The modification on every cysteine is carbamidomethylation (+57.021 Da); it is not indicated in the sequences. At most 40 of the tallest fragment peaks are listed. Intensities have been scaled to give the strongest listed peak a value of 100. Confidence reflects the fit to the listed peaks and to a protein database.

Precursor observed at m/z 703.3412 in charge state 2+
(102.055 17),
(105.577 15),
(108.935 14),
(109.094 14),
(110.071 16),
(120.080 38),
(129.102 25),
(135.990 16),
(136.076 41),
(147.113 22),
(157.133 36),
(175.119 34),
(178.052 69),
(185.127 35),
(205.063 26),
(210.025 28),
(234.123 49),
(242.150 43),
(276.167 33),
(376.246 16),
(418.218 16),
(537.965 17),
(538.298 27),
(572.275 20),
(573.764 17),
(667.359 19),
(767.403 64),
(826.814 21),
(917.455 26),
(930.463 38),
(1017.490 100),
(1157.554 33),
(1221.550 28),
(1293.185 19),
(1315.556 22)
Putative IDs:
1. LAGM(+15.99)SYTQYVTR (prob. 0.99)
Theoretical neutral mass: 1404.6708 Da; Share of listed intensity explained: 53%; Backbone bonds with an ion: 8 of 11; Precursor neutral mass: 1404.668 Da; Stretches of unproven order: L1-A2, T7-Q8, Y9-V10
Peak identities: 175.119 = y1, 276.167 = y2, 538.298 = y4, 767.403 = y6, 930.463 = y7, 1017.490 = y8, 1221.550 = y10, 185.127 = b2, 242.150 = b3, 573.764 = y9-H2O^2+, 1157.554 = y10-CH4SO, 157.133 = a2, 205.063 = internal GM(+15.99), 136.076 = imm Y

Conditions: The sample: organism: bacterioplankton community (unclassified bacteria); material: seawater, 0.2-3 µm filter fraction (free-living bacteria); setting: coastal North Sea, 1 m depth, spring phytoplankton bloom; time: sampling day 7; time of day: 9 pm (late); fraction: gel slice 20. Cleaved with trypsin. The fragmentation method was HCD, and the measurements were made on Q Exactive.